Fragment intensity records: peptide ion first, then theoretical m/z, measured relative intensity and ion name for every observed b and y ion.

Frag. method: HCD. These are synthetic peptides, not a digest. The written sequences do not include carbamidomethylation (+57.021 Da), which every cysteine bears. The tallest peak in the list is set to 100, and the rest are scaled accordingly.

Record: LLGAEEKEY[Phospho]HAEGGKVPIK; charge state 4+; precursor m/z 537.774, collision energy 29
```
{147.113, 5} y1
{227.175, 8} b2
{357.250, 5} y3
{449.771, 2} y9(2+)
{555.606, 1} y14(3+)
{598.620, 3} y15(3+)
{622.300, 3} y16(3+)
{630.300, 1} b17(3+)
{639.816, 4} y11(2+)
{641.307, 100} y17(3+)
{679.001, 36} y18(3+)
{698.456, 4} y7
{768.385, 3} y13(2+)
{827.499, 3} y8
{832.906, 2} y14(2+)
{897.427, 2} y15(2+)
{898.536, 2} y9
{944.946, 1} b17(2+)
```

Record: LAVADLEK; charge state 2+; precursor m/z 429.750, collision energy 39
```
{147.113, 62} y1
{185.128, 100} b2
{276.155, 75} y2
{284.197, 6} b3
{389.239, 75} y3
{470.261, 8} b5
{504.266, 50} y4
{575.304, 86} y5
{674.372, 50} y6
{745.409, 37} y7
```

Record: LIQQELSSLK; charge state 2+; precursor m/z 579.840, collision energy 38
```
{147.113, 45} y1
{227.175, 37} b2
{260.197, 26} y2
{347.229, 49} y3
{355.234, 12} b3
{434.261, 100} y4
{483.293, 2} b4
{547.345, 58} y5
{612.335, 3} b5
{676.388, 67} y6
{804.446, 52} y7
{932.505, 61} y8
{1045.589, 11} y9
```

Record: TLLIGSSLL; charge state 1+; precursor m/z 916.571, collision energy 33
```
{215.139, 97} b2
{245.186, 6} y2
{328.223, 100} b3
{332.218, 2} y3
{441.307, 12} b4
{476.271, 2} y5
{498.329, 7} b5
{585.361, 2} b6
{589.356, 6} y6
{672.393, 3} b7
{702.440, 2} y7
```

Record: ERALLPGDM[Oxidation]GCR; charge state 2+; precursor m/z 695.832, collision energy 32
```
{175.119, 19} y1
{286.151, 19} b2
{357.188, 5} b3
{392.171, 10} y3
{470.272, 10} b4
{539.206, 48} y4
{583.356, 48} b5
{631.311, 29} y11(2+)
{808.308, 29} y7
{852.457, 100} b8
{1105.513, 5} y10
```

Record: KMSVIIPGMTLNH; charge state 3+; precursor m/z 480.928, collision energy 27
```
{156.077, 24} y1
{260.143, 1} b2
{270.120, 7} y2
{383.204, 4} y3
{385.187, 100} y7(2+)
{441.729, 3} y8(2+)
{446.243, 8} b4
{484.251, 10} y4
{559.327, 52} b5
{615.292, 6} y5
{672.313, 12} y6
{672.411, 24} b6
{769.366, 34} y7
{826.486, 3} b8
```

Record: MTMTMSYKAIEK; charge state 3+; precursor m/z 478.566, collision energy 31
```
{147.113, 56} y1
{233.095, 100} b2
{276.155, 15} y2
{364.136, 5} b3
{389.239, 9} y3
{419.737, 11} y7(2+)
{460.277, 36} y4
{465.184, 5} b4
{485.257, 30} y8(2+)
{535.781, 87} y9(2+)
{588.372, 17} y5
{601.301, 76} y10(2+)
{651.825, 80} y11(2+)
{751.435, 26} y6
{838.467, 84} y7
{969.507, 49} y8
{1070.555, 79} y9
```

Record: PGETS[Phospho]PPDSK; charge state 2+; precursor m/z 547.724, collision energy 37
```
{147.113, 30} y1
{155.081, 34} b2
{234.145, 52} y2
{284.124, 24} b3
{446.225, 23} y4
{543.277, 100} y5
{997.387, 11} y9
```

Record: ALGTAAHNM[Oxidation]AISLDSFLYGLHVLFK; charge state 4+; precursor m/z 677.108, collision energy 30
```
{147.113, 20} y1
{185.128, 59} b2
{204.136, 2} y3(2+)
{242.150, 10} b3
{294.181, 25} y2
{407.265, 24} y3
{442.208, 11} b9(2+)
{477.727, 5} b10(2+)
{488.784, 31} y8(2+)
{506.334, 14} y4
{545.326, 13} y9(2+)
{618.861, 4} y10(2+)
{643.393, 25} y5
{662.377, 13} y11(2+)
{719.890, 8} y12(2+)
{756.477, 11} y6
{764.733, 4} y20(3+)
{776.432, 4} y13(2+)
{813.498, 66} y7
{819.948, 10} y14(2+)
{841.102, 29} y23(3+)
{883.409, 34} b9
{954.446, 10} b10
{976.561, 100} y8
{1089.646, 39} y9
{1236.714, 13} y10
{1323.746, 8} y11
{1438.773, 8} y12
```

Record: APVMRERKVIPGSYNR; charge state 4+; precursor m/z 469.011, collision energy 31
```
{169.097, 5} b2
{175.119, 13} y1
{226.616, 6} y3(2+)
{270.132, 5} y4(2+)
{289.162, 35} y2
{347.169, 70} y6(2+)
{394.238, 8} b10(3+)
{420.729, 2} b7(2+)
{426.589, 11} b11(3+)
{445.596, 14} b12(3+)
{452.225, 47} y3
{474.606, 8} b13(3+)
{484.777, 11} b8(2+)
{534.311, 34} b9(2+)
{535.960, 2} y13(3+)
{539.257, 61} y4
{568.982, 19} y14(3+)
{590.853, 85} b10(2+)
{596.279, 100} y5
{601.333, 55} y15(3+)
{667.890, 25} b12(2+)
{684.350, 2} b6
{693.331, 48} y6
{711.406, 9} b13(2+)
```